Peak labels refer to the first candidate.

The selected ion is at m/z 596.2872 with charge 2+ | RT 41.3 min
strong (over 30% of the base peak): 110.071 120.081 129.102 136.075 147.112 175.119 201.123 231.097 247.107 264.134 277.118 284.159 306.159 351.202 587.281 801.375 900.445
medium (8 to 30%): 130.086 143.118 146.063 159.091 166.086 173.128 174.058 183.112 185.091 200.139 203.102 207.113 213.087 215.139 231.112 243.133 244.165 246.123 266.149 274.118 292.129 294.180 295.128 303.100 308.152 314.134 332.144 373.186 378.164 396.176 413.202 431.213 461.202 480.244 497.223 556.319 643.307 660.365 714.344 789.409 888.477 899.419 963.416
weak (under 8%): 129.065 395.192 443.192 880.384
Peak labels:
y1	147.11
y2	294.18
y3	351.20
y4	480.24
y5	643.31
y6	714.34
y7	801.38
y8	900.45
b2	292.13
y1-18	129.10
y1-17	130.09
b2-18	274.12
b3-18	373.19
b4-17	461.20
b8-18	880.38
a2	264.13
precursor-18(2+)	587.28
imm. F	120.08
imm. Y	136.08
ID: QYVSAYEGFK
Assignment confidence: 99%
Lower-ranked matches: none
PTMs: none
Chemical formula: C56H78N12O17
Error: -0.8 ppm
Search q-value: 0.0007
Neutral mass: 1190.560 Da
Order taken from the database: Q1-Y2

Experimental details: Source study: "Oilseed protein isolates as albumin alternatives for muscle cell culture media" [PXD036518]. Recorded for this sample: organism: Brassica napus; material: rapeseed protein isolate; extract: alkaline extraction, acid precipitation, soluble at pH 7.2, ultrafiltration 3 kDa. The proteins were cleaved with trypsin. Run on Orbitrap Exploris 480, fragmented with HCD.